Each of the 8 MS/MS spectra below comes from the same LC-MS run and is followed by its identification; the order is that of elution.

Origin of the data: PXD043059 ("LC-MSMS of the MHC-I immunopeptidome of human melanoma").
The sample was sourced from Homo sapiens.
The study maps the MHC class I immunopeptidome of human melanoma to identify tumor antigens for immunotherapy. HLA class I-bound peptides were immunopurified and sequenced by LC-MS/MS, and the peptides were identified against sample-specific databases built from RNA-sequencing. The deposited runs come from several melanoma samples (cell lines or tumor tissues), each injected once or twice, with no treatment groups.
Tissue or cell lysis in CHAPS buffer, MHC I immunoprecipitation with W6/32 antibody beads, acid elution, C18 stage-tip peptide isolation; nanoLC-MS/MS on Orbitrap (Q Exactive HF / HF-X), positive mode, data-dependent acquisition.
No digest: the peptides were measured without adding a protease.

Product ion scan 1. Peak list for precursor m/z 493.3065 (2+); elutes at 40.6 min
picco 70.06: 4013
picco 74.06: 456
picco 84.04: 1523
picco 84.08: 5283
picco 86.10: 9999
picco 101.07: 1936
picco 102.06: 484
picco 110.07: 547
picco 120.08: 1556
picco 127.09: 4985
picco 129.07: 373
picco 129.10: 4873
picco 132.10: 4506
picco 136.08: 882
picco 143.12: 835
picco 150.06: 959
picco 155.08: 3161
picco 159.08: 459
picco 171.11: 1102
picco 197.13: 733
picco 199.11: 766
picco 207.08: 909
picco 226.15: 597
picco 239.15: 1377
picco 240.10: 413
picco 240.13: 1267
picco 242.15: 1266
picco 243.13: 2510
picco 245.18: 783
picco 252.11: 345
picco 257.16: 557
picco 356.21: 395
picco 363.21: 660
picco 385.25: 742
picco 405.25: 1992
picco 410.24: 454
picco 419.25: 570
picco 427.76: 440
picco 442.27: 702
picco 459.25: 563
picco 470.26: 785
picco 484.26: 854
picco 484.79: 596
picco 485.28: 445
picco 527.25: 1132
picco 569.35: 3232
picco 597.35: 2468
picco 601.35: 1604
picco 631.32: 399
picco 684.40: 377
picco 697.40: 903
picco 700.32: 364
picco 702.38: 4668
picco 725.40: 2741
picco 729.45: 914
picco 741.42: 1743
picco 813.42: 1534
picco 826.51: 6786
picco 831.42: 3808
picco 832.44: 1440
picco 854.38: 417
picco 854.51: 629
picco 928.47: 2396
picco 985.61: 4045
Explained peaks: 70.06 is imm. P; 74.06 is imm. T; 84.04 is imm. Q-NH3; 84.08 is imm. K-NH3; 86.10 is imm. L/I; 101.07 is imm. Q; 132.10 is y1; 239.15 is b2-H2O; 240.13 is b2-NH3; 245.18 is y2; 257.16 is b2; 385.25 is b3; 419.25 is b8-NH3²⁺; 427.76 is b8²⁺; 470.26 is int(PTTGL); 484.79 is precursor-NH3²⁺; 601.35 is y6; 684.40 is b6; 729.45 is y7; 741.42 is b7; 826.51 is a8; 854.51 is b8
First choice: KQKPTTGLL
How sure: 0.98
Error: +1.7 ppm; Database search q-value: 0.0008; Stretches of unproven order: K1-Q2, P4-T6
Another precursor seems to contribute: GPESRPTEL/2 at m/z 493.25, with 155.08 is b2; 459.25 is y4; 702.38 is y6; 831.42 is y7; 928.47 is y8

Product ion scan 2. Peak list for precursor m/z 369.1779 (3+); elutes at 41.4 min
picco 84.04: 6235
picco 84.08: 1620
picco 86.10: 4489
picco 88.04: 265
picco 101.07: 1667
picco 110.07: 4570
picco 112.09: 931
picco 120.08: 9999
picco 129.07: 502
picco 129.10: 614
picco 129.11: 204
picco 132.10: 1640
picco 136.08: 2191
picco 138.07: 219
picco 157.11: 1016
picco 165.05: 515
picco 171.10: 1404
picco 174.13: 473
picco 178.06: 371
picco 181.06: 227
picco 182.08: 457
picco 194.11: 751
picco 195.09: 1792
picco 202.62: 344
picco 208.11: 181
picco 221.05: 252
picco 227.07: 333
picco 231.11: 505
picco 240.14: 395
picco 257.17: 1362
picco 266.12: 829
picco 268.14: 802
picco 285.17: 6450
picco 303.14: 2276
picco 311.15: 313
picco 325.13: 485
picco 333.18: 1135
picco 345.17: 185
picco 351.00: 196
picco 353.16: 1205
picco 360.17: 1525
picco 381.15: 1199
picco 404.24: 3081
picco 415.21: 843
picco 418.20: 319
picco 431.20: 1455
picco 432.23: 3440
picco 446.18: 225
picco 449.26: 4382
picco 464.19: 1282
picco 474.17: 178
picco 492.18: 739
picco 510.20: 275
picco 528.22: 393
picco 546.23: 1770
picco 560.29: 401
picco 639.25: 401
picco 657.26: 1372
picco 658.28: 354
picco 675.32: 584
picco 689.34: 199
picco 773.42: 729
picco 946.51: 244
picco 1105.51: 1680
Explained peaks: 84.04 is imm. Q-NH3; 88.04 is imm. D; 101.07 is imm. Q; 110.07 is imm. H; 112.09 is imm. R-NH3; 120.08 is imm. F; 129.07 is int(AG); 129.11 is a1; 195.09 is int(GH); 208.11 is b3-NH3²⁺; 257.17 is a2; 266.12 is int(AGH); 268.14 is b2-NH3; 285.17 is b2; 303.14 is y2; 360.17 is y3; 381.15 is int(DAGH); 404.24 is a3; 415.21 is b3-NH3; 431.20 is y4; 432.23 is b3; 528.22 is y5-H2O; 546.23 is y5; 560.29 is b4; 657.26 is y6-NH3; 675.32 is b5; 1105.51 is precursor
First choice: RQFQDAGHF
How sure: 0.99
Error: +1.6 ppm; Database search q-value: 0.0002; Stretches of unproven order: R1-Q2, H8-F9

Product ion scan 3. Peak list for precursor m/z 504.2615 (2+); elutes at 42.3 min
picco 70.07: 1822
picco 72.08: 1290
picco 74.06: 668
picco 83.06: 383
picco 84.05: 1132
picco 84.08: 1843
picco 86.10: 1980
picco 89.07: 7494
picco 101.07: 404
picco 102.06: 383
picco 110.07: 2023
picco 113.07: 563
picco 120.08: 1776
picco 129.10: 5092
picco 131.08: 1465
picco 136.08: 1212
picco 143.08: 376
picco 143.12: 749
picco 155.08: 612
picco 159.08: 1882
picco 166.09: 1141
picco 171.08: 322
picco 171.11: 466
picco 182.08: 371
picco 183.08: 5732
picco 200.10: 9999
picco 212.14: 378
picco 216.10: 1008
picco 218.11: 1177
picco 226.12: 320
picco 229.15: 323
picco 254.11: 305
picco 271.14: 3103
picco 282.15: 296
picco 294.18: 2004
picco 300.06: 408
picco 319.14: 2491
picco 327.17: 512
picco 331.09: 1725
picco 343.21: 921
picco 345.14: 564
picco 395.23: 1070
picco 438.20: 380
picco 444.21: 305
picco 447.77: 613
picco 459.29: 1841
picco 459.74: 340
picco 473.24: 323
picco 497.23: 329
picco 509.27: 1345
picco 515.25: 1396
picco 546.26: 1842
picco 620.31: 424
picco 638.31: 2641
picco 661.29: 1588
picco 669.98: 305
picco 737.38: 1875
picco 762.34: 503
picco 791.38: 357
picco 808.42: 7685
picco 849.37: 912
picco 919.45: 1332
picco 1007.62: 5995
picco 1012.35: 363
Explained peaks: 72.08 is imm. V; 74.06 is imm. T; 84.05 is imm. E-H2O; 84.08 is imm. K-NH3; 101.07 is imm. Q; 102.06 is imm. E; 120.08 is imm. F; 143.12 is int(AV-CO); 166.09 is y1; 171.11 is int(AV); 183.08 is b2-NH3; 200.10 is b2; 216.10 is int(NT); 254.11 is b3-NH3; 271.14 is b3; 294.18 is y2; 345.14 is int(ENT); 395.23 is y3; 444.21 is int(VENT); 459.74 is y8-H2O²⁺; 473.24 is int(ENTK); 509.27 is y4; 620.31 is y5-H2O; 638.31 is y5; 737.38 is y6; 808.42 is y7; 919.45 is y8-NH3
First choice: AQAVENTKF
How sure: 0.99
Error: +0.1 ppm; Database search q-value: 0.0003; Stretches of unproven order: A1-Q2

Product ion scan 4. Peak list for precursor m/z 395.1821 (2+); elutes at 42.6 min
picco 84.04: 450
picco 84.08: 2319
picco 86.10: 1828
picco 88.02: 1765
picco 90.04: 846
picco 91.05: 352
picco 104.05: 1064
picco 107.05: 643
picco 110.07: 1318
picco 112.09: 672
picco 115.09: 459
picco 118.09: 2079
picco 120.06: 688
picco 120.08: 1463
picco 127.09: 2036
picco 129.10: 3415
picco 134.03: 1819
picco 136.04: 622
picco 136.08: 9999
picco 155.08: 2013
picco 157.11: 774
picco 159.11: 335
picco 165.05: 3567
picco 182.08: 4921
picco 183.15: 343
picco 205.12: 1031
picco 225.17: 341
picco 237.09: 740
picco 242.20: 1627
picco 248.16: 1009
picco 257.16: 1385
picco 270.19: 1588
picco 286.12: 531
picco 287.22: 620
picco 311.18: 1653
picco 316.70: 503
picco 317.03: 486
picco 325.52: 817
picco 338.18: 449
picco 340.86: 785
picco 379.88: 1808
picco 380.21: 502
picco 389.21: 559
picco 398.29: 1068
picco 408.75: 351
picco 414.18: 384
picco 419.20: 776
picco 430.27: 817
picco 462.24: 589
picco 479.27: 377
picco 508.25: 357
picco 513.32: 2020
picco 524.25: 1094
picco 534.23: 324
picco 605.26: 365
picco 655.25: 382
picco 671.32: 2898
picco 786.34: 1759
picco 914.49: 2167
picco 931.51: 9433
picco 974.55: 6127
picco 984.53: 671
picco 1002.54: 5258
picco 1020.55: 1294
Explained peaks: 104.05 is imm. M; 118.09 is y1; 127.09 is a2; 155.08 is b2; 205.12 is y2; 286.12 is b3; 414.18 is b5; 655.25 is b8-NH3
First choice: GPMGAGNSV
How sure: 0.90
Error: +1.2 ppm; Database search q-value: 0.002; Stretches of unproven order: G1-P2, G4-A5, G6-N7
Another precursor seems to contribute: RLKDFRDAY/3 at m/z 395.21, with 182.08 is y1; 270.19 is b2; 398.29 is b3; 513.32 is b4; 524.25 is y4; 671.32 is y5; 786.34 is y6; 931.51 is b7; 1002.54 is b8

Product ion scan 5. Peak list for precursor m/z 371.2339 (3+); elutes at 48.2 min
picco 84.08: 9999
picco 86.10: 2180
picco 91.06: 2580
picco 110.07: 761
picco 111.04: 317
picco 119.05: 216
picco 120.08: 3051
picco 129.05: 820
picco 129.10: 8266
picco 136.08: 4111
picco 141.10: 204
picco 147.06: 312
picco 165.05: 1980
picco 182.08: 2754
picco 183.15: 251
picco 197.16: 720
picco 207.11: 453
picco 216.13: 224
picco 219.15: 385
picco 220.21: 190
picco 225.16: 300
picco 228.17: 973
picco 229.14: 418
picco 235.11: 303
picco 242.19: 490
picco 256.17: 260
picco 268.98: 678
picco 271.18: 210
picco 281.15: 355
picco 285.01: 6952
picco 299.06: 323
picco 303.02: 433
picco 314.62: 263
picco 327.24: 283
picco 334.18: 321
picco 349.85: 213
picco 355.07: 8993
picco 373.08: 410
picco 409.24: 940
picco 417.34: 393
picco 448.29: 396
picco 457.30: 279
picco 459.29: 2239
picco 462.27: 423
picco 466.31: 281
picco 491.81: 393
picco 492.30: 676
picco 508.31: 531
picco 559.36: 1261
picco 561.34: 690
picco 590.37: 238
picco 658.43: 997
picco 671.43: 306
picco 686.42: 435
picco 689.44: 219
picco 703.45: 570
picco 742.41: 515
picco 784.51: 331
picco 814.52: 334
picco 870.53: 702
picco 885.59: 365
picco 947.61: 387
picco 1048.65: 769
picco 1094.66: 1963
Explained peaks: 84.08 is imm. K-NH3; 86.10 is imm. L/I; 120.08 is imm. F; 136.08 is imm. Y; 182.08 is y1; 225.16 is b2-NH3; 242.19 is b2; 281.15 is y2; 327.24 is int(VKV); 334.18 is int(SFV); 409.24 is y3; 457.30 is b8-NH3²⁺; 492.30 is y8²⁺; 508.31 is y4; 686.42 is b6-NH3; 703.45 is b6; 742.41 is y6; 814.52 is b7-NH3
First choice: KIKSFVKVY
How sure: 0.99
Error: -0.2 ppm; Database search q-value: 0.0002; Stretches of unproven order: S4-F5

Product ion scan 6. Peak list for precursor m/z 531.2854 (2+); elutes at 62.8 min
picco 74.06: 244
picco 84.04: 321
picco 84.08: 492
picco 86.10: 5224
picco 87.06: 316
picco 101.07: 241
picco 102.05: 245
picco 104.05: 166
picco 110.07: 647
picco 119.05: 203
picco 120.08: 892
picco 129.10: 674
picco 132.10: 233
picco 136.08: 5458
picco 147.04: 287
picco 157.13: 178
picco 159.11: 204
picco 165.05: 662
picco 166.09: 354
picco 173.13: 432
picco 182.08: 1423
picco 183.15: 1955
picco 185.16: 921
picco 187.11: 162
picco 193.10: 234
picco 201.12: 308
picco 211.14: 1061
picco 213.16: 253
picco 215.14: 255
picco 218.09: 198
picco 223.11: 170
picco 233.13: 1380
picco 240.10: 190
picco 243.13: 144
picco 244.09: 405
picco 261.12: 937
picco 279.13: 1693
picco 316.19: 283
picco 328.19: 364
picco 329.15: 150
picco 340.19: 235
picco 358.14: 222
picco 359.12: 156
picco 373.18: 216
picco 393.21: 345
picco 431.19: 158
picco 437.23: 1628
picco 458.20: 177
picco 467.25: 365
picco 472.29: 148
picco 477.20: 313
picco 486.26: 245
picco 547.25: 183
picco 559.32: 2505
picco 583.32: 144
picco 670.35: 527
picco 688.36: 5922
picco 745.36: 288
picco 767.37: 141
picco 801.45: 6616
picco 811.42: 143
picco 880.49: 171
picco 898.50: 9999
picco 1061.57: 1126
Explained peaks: 84.04 is imm. E-H2O; 86.10 is imm. L/I; 102.05 is imm. E; 132.10 is y1; 136.08 is imm. Y; 183.15 is int(PL-CO); 201.12 is y2-H2O; 211.14 is int(PL); 215.14 is int(LE-CO); 233.13 is a2; 243.13 is int(LE); 261.12 is b2; 316.19 is y3; 373.18 is int(ESR); 472.29 is y4; 486.26 is int(LESR); 559.32 is y5; 583.32 is int(PLESR); 670.35 is y6-H2O; 688.36 is y6; 801.45 is y7; 880.49 is y8-H2O; 898.50 is y8; 1061.57 is precursor
First choice: YPLESRPSL
How sure: 0.99
Error: +0.9 ppm; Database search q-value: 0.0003; Stretches of unproven order: P7-S8

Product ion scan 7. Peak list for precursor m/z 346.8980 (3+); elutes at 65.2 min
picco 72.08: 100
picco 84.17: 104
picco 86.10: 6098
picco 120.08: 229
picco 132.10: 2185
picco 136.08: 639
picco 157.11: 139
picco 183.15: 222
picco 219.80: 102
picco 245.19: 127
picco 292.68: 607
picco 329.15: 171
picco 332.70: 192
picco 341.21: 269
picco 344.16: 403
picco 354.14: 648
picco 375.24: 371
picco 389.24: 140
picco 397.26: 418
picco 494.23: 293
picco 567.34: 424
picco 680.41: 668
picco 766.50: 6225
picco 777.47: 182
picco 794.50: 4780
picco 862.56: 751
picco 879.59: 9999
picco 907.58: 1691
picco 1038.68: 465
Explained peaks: 86.10 is imm. L/I; 132.10 is y1; 245.19 is y2; 292.68 is b5²⁺; 332.70 is b6-NH3²⁺; 341.21 is b6²⁺; 389.24 is b7-NH3²⁺; 567.34 is b5-NH3; 766.50 is a7; 777.47 is b7-NH3; 794.50 is b7; 879.59 is a8; 907.58 is b8; 1038.68 is precursor
First choice: RLASRPLLL
How sure: 0.90
Error: +1.2 ppm; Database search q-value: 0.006; Stretches of unproven order: R1-R5

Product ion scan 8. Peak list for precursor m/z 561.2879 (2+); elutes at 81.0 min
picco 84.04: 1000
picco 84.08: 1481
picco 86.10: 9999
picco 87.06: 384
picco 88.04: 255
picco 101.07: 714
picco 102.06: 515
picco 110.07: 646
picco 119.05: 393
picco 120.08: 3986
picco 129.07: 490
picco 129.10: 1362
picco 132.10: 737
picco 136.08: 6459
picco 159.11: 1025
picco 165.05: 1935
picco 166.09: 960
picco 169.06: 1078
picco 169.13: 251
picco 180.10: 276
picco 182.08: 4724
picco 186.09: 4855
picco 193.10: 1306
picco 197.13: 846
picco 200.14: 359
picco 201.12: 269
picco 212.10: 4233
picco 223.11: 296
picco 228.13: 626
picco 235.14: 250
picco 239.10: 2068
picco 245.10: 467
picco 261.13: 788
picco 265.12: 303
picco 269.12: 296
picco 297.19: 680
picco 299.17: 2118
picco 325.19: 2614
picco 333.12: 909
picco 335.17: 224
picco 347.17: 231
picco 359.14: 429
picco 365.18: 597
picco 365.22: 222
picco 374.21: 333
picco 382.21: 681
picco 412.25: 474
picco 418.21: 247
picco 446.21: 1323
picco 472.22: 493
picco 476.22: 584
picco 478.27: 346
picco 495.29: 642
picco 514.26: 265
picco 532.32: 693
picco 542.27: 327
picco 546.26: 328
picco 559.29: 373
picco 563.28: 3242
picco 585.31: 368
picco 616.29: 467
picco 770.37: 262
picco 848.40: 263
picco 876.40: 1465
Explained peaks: 84.04 is imm. Q-NH3; 86.10 is imm. L/I; 87.06 is imm. N; 101.07 is imm. Q; 136.08 is imm. Y; 169.06 is b2-NH3; 182.08 is y1; 186.09 is b2; 200.14 is int(NI-CO); 212.10 is int(PN); 228.13 is int(NI); 239.10 is y2; 245.10 is int(M[Oxidation]P); 261.13 is int(LM[Oxidation]); 299.17 is b3; 325.19 is int(PNI); 359.14 is int(M[Oxidation]PN); 374.21 is int(ILM[Oxidation]); 382.21 is int(PNIG); 412.25 is b4; 472.22 is int(LM[Oxidation]PN); 495.29 is b5-CH4SO; 542.27 is b5-NH3; 546.26 is y5-NH3; 559.29 is b5; 563.28 is y5; 770.37 is b7
First choice: GQILM[Oxidation]PNIGY
How sure: 0.99
Error: +2.3 ppm; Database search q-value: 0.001; Stretches of unproven order: G1-Q2, P6-N7